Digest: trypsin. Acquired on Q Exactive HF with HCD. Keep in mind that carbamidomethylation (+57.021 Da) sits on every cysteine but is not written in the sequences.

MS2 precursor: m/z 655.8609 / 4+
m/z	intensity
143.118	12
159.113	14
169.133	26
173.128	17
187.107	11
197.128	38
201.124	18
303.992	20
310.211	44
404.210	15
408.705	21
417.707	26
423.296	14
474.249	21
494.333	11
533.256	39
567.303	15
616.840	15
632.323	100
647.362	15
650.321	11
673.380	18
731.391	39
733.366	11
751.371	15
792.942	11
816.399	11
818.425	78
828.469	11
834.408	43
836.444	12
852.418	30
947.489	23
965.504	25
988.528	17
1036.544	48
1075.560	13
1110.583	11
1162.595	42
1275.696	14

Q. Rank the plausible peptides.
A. AVDHINTTIAPVLISSGLSVVEQEK
Probability: 0.99

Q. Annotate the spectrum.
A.
* 404.210 = y_3 +QEK
* 533.256 = y_4 +E
* 632.323 = y_5 +V
* 731.391 = y_6 +V
* 818.425 = y_7 +S
* 988.528 = y_9 +GL
* 1075.560 = y_10 +S
* 1162.595 = y_11 +S
* 1275.696 = y_12 +I
* 792.942 = y_15++ +PVL
* 828.469 = y_16++ +A
* 650.321 = b_6
* 751.371 = b_7 +T
* 852.418 = b_8 +T
* 965.504 = b_9 +I
* 1036.544 = b_10 +A
* 567.303 = b_11++ +P
* 616.840 = b_12++ +V
* 673.380 = b_13++ +L
* 733.366 = b_7-H2O
* 834.408 = b_8-H2O
* 417.707 = b_8-H2O++
* 947.489 = b_9-H2O
* 474.249 = b_9-H2O++
* 836.444 = b_17-H2O++
* 143.118 = a_2
* 159.113 = internal SV-CO
* 169.133 = internal PV-CO
* 173.128 = internal IS-CO
* 187.107 = internal SV
* 197.128 = internal PV
* 201.124 = internal IS
* 310.211 = internal PVL
* 423.296 = internal PVLI

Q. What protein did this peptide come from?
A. phosphopyruvate hydratase (ENO2, A6QR19), residues 65 to 89.

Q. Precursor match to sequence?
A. That is an error of +1.0 ppm, since the calculated m/z is 655.8603.

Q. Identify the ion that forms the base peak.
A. The annotation at m/z 632.323 is y_5, which stands for the last 5 residues (VEQEK), charge 1+.

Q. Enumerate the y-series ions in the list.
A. y3, y4, y5, y6, y7, y9, y10, y11, y12, y15 and y16.